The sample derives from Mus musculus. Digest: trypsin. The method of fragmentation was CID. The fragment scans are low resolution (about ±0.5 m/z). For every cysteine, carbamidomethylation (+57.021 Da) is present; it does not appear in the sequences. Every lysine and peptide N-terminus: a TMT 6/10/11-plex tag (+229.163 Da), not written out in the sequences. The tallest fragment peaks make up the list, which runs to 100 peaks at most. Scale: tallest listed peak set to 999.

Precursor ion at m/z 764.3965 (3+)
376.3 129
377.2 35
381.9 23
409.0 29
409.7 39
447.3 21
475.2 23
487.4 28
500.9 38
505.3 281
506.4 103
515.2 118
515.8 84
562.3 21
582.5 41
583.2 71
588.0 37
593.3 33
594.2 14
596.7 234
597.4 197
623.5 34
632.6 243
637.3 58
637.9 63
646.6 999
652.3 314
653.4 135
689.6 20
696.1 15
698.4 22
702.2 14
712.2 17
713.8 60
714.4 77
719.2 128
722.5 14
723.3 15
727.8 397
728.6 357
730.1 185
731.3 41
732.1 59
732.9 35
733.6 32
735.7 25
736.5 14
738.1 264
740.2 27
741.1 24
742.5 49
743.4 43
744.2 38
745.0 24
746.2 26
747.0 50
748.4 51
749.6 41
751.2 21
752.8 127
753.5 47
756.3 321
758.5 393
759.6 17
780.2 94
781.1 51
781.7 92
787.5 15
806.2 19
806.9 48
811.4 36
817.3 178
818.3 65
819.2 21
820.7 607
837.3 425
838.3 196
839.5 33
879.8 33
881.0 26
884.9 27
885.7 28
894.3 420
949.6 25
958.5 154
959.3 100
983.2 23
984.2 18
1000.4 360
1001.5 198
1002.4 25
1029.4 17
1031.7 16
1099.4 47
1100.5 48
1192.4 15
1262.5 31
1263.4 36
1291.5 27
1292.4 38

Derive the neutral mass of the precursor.
2290.168 Da, i.e. (m/z − 1.00728) × 3.

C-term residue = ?
K, lysine.

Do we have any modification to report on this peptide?
No, there is none to report.

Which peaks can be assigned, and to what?
* 376.3 = y1
* 377.2 = y1 M+1
* 505.3 = y2
* 506.4 = y2 M+1
* 515.2 = b7^2
* 593.3 = b3
* 594.2 = b3 M+1
* 596.7 = b8^2
* 646.6 = b9^2
* 652.3 = y3
* 653.4 = y3 M+1
* 727.8 = b10^2
* 730.1 = b4
* 738.1 = y10^2
* 756.3 = b11^2
* 758.5 = precursor-H2O^3
* 780.2 = y4
* 781.1 = y4 M+1
* 781.7 = y11^2
* 817.3 = b5
* 818.3 = b5 M+1
* 820.7 = b12^2
* 837.3 = y5
* 838.3 = y5 M+1
* 894.3 = b13^2
* 958.5 = b14^2
* 1000.4 = y6
* 1001.5 = y6 M+1
* 1029.4 = b7
* 1099.4 = y7
* 1192.4 = b8
* 1262.5 = y8
* 1291.5 = b9

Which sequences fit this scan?
VTYHSPDYVYGQFEK (firm)